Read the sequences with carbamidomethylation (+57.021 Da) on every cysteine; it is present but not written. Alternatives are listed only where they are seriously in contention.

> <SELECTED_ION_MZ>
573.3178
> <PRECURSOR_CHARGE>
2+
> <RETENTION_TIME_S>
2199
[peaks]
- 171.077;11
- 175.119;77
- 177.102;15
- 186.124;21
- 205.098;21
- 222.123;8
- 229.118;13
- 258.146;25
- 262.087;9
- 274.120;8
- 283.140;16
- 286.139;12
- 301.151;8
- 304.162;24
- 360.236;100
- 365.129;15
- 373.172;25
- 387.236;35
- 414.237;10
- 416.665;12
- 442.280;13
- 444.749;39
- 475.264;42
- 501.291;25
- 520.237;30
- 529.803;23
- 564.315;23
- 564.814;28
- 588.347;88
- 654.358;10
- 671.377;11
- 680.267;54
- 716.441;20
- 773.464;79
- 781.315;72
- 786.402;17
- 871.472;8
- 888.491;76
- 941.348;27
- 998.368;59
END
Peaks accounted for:
m/z 175.119: y1
m/z 186.124: int(GK)
m/z 229.118: int(LD)
m/z 258.146: b3
m/z 286.139: int(GLD)
m/z 301.151: int(DGK)
m/z 360.236: y3
m/z 373.172: b4
m/z 387.236: y7^2+
m/z 414.237: int(LDGK)
m/z 444.749: y8^2+
m/z 475.264: y4
m/z 501.291: y9^2+
m/z 529.803: y10^2+
m/z 564.315: p-18^2+
m/z 564.814: p-18^2+ isotope
m/z 588.347: y5
m/z 671.377: b7
m/z 716.441: y6
m/z 773.464: y7
m/z 786.402: b8
m/z 871.472: y8-17
m/z 888.491: y8
First choice: SGLDGKLDGKR
Assignment confidence: very strong, 99%
Modifications: none | Chemical formula: C47H84N16O17 | Precursor mass error: +0.9 ppm | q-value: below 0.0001 | Protein: Glutamate dehydrogenase (SPO1743, Q5LSM4) | Taxon: Ruegeria pomeroyi | Neutral mass: 1144.621 Da | Order taken from the database: G9-K10
Looks chimeric with: FGCTCSEER [z=2] - b2 205.098, y2 304.162, b3 365.129, y4 520.237, y5 680.267, y6 781.315, y7 941.348, y8 998.368

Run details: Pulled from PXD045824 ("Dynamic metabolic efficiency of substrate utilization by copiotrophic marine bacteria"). Species listed for the study: Alteromonas macleodii and Ruegeria pomeroyi DSS-3. Sample details: strain: DSS-3; material: cells; medium: acetate. Digestion protease: trypsin. Which instrument? Orbitrap Fusion.